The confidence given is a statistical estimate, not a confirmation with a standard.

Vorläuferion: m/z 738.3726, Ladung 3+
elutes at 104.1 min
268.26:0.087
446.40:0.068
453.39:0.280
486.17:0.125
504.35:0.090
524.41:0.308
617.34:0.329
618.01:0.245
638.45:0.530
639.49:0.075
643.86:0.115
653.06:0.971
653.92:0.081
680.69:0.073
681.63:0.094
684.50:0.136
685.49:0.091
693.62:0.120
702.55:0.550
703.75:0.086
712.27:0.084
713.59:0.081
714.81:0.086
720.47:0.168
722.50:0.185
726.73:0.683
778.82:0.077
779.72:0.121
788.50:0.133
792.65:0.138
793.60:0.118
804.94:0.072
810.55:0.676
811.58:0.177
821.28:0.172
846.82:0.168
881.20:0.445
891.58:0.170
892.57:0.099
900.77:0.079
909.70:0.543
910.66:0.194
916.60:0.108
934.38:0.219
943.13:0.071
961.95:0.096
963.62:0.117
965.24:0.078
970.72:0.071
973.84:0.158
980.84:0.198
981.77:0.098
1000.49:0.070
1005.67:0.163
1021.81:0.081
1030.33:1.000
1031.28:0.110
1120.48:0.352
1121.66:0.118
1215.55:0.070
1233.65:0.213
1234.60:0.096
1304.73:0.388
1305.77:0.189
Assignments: y2 at 268.26; y4 at 453.39; b5 at 504.35; y5 at 524.41; b12^2 at 617.34; y6 at 638.45; y6+i at 639.49; b13-H2O^2 at 643.86; b13^2 at 653.06; b14-H2O^2 at 693.62; b14^2 at 702.55; b7 at 720.47; y7-NH3 at 722.50; b16-H2O^2 at 779.72; b16^2 at 788.50; y8 at 810.55; y8+i at 811.58; b8 at 821.28; b18^2 at 881.20; y9-H2O at 891.58; y9-H2O+i at 892.57; b19-H2O^2 at 900.77; y9 or b19^2 at 909.70; b9 at 934.38; y10-NH3 at 963.62; y19^2 at 970.72; b20^2 at 973.84; y10 at 980.84; y10+i at 981.77; b10 at 1005.67; b21^2 at 1030.33; b11 at 1120.48; b11+i at 1121.66; b12-H2O at 1215.55; b12 at 1233.65; b12+i at 1234.60; b13 at 1304.73; b13+i at 1305.77
Leading candidate: SGETEDTTIADIAVATNAGQIK(+8) (firm)
Chemical formula: C85[13C]6H153N23[15N]2O38
Monoisotopic mass: 2212.0950 Da
Error: +0.4 ppm
Cleavages seen: 15 of 21
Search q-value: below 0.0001
Protein match: Enolase (eno, A6QF85)
Position in protein: 373-394
Precursor neutral mass: 2212.096 Da
Residues whose order the peaks leave open: S1-E3, T4-E5, D6-T7, A15-T16, G19-Q20

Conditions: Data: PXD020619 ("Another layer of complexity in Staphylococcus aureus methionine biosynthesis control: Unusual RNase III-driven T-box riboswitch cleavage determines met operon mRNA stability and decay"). Sample: Staphylococcus aureus subsp. aureus str. Newman. Protease for the digest: trypsin. Fragmentation type: CID. The fragment scans are low resolution (about ±0.5 m/z).